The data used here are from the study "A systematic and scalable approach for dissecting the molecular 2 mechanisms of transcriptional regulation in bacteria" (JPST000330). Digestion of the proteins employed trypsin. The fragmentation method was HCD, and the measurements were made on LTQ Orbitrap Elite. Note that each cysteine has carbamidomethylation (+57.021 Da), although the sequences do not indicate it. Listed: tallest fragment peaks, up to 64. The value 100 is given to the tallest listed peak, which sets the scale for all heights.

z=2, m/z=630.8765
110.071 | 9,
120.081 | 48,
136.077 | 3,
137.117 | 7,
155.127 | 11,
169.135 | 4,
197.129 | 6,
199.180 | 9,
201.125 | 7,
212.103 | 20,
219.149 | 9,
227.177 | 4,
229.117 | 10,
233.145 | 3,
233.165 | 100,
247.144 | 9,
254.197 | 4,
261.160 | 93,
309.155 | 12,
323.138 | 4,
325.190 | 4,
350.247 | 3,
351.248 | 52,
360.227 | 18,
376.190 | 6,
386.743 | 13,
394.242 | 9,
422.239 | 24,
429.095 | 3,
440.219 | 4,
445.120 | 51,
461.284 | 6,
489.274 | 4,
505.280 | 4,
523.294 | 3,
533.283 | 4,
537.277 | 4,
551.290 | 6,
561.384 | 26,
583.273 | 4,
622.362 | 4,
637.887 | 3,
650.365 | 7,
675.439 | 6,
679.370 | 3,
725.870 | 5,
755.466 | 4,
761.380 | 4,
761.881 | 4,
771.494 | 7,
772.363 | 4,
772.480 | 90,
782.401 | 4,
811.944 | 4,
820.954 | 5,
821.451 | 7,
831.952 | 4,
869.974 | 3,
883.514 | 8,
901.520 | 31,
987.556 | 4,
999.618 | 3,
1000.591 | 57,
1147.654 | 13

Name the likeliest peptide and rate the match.
LFVEPNPIPVK(+8.01), 99%

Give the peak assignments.
a2 = 233.165 | b2 = 261.160 | y7 = 772.480 | y9 = 1000.591 | y3 = 351.248 | imm F = 120.081 | y8 = 901.520 | y5 = 561.384 | internal PNPI = 422.239 | internal PN = 212.103 | b3 = 360.227 | y10 = 1147.654 | y7^2 = 386.743 | internal PNP = 309.155 | y1 = 155.127 | internal VE = 229.117 | internal FV-CO = 219.149 | internal FV = 247.144 | y8-H2O = 883.514 | internal VE-CO = 201.125 | y1-H2O = 137.117 | internal PV = 197.129 | b4 = 489.274 | internal PV-CO = 169.135 | y2 = 254.197 | parent-NH3^2 = 622.362

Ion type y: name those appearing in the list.
y1, y2, y3, y5, y7, y8, y9 and y10.

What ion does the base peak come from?
Assignment for m/z 233.165: a2, i.e. the first 2 residues (LF), charge 1+, minus CO.

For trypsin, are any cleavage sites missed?
Zero missed sites.

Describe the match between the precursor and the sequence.
The deviation from the calculated m/z of 630.8757 is +1.2 ppm.